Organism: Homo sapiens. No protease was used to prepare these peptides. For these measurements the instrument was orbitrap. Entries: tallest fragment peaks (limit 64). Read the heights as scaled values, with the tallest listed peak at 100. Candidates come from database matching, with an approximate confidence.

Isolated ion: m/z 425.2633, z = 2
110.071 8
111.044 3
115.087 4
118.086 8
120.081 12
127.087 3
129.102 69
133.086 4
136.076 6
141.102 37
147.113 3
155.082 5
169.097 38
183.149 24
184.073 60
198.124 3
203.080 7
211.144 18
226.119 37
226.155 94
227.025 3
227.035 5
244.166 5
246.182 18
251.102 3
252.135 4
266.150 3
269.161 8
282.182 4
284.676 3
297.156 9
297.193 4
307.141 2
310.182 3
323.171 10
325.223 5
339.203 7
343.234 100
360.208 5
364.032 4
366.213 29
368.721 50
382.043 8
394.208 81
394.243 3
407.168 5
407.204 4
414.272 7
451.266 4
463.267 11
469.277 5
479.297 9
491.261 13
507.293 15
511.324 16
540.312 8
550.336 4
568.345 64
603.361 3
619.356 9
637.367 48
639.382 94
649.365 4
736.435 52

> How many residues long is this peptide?
Number of residues: 9.

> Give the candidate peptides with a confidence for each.
LPAGPAPKV
Match confidence: very high

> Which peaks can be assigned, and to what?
[(118.086, "y1"), (127.087, "int. GP-CO"), (141.102, "int. PA-CO"), (155.082, "int. GP"), (169.097, "int. PA"), (183.149, "a2"), (211.144, "b2"), (226.119, "int. PAG"), (226.155, "int. PK"), (246.182, "y2"), (266.150, "int. PAP"), (282.182, "b3"), (284.676, "y6++"), (297.156, "int. AGPA"), (297.193, "int. APK"), (323.171, "int. PAGP"), (325.223, "y3-H2O"), (339.203, "b4"), (343.234, "y3"), (360.208, "y8-NH3++"), (368.721, "y8++"), (394.208, "int. PAGPA"), (394.243, "int. PAPK"), (414.272, "y4"), (479.297, "a6"), (491.261, "int. PAGPAP"), (507.293, "b6"), (511.324, "y5"), (568.345, "y6"), (639.382, "y7"), (736.435, "y8")]

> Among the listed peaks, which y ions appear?
y1, y2, y3, y4, y5, y6, y7 and y8.